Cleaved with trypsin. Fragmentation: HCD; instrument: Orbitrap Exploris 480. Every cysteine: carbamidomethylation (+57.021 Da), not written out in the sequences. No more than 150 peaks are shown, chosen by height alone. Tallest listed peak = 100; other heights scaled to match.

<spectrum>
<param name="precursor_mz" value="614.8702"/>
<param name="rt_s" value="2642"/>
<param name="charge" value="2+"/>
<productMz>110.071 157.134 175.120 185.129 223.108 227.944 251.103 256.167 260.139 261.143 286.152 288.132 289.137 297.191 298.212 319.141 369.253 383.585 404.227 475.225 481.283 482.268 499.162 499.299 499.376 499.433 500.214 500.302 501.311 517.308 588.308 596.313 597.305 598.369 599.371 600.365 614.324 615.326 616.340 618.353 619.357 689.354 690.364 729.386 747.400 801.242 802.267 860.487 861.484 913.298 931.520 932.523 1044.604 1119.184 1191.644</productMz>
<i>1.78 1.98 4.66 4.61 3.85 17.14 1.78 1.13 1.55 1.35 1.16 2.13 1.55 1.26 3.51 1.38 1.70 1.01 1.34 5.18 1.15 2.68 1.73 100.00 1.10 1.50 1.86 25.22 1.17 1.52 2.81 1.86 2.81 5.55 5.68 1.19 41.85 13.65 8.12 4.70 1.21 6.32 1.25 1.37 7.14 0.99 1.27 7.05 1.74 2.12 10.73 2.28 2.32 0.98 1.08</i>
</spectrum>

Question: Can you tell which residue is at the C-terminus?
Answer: Arginine [R].

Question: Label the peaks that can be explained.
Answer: y1 +R (175.120), y3 +TQ (404.227), y4 +I (517.308), y5 +T (618.353), y6 +E (747.400), y7 +L (860.487), y8 +A (931.520), y9 +I (1044.604), b2 +LA (185.129), b3 +I (298.212), b4 +A (369.253), y2-NH3 (286.152), y4-H2O (499.299), y6-H2O (729.386), a2 (157.134), int AIA (256.167), y5 M+1 (619.357), y7 M+1 (861.484), y8 M+1 (932.523)

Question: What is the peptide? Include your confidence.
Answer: LAIALETITQR 99%